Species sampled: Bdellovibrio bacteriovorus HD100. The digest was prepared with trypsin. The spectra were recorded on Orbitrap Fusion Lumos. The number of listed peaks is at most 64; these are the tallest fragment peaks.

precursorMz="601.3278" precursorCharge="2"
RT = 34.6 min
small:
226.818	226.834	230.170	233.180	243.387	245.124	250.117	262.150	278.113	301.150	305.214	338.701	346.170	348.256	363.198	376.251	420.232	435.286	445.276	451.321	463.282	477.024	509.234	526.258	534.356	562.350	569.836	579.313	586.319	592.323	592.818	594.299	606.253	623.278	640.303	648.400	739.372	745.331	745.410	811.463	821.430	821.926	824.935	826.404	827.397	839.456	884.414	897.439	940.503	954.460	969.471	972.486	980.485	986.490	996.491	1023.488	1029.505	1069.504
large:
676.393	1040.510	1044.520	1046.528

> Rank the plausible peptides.
(+304.21)-ASVNYTSR
Est. probability: 0.99

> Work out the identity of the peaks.
| m/z | ion |
|---|---|
| 245.124 | y2-NH3 |
| 262.150 | y2 |
| 301.150 | int. SVN |
| 305.214 | cleaved tag |
| 346.170 | y3-NH3 |
| 348.256 | a1 |
| 363.198 | y3 |
| 376.251 | b1 |
| 435.286 | a2 |
| 445.276 | b2-H2O |
| 463.282 | b2 |
| 509.234 | y4-NH3 |
| 526.258 | y4 |
| 534.356 | a3 |
| 562.350 | b3 |
| 592.323 | p-H2O++ |
| 592.818 | p-NH3++ |
| 623.278 | y5-NH3 |
| 640.303 | y5 |
| 648.400 | a4 |
| 676.393 | b4 |
| 739.372 | y6 |
| 811.463 | a5 |
| 826.404 | y7 |
| 839.456 | b5 |
| 940.503 | b6 |

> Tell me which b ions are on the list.
b1, b2, b3, b4, b5 and b6.

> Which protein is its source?
Acyl-CoA thioester hydrolase (Bd1827, Q6MM21), residues 94 to 101.

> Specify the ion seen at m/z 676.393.
The m/z 676.393 peak is b4, meaning the first 4 residues (ASVN), charge 1+.

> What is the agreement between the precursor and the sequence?
Error in ppm: -1.1 (calculated m/z 601.3284).